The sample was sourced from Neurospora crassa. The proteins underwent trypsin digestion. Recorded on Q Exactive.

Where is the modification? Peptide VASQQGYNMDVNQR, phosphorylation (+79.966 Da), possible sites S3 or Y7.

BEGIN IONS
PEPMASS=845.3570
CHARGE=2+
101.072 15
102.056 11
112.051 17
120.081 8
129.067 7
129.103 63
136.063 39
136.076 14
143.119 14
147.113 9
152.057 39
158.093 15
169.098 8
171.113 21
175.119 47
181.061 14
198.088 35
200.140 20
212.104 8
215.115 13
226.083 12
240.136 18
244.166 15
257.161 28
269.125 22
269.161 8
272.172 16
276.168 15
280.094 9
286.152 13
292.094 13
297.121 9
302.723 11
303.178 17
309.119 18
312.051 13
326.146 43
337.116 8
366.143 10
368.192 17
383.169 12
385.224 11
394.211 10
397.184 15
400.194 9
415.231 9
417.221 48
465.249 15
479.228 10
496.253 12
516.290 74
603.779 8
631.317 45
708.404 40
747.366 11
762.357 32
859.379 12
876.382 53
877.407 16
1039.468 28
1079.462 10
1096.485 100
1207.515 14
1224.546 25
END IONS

The modification lies on S3, hence VAS(ph)QQGYNMDVNQR. Localization to S3 is in line with y8 at 1039.468, y9 at 1096.485 and y10 at 1224.546; localization to Y7 is not.

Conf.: confident, 99%
Assigned peaks: imm(Q) at 101.072, imm(Y) at 136.076, a2 at 143.119, y1-NH3 at 158.093, b2 at 171.113, y1 at 175.119, b3-H3PO4 at 240.136, y2-NH3 at 286.152, y2 at 303.178, b4-H3PO4 at 368.192, y3-NH3 at 400.194, y3 at 417.221, b5-H3PO4 at 496.253, y4 at 516.290, y5 at 631.317, y6 at 762.357, y7-NH3 at 859.379, y8 at 1039.468, y9-NH3 at 1079.462, y9 at 1096.485, y10-NH3 at 1207.515, y10 at 1224.546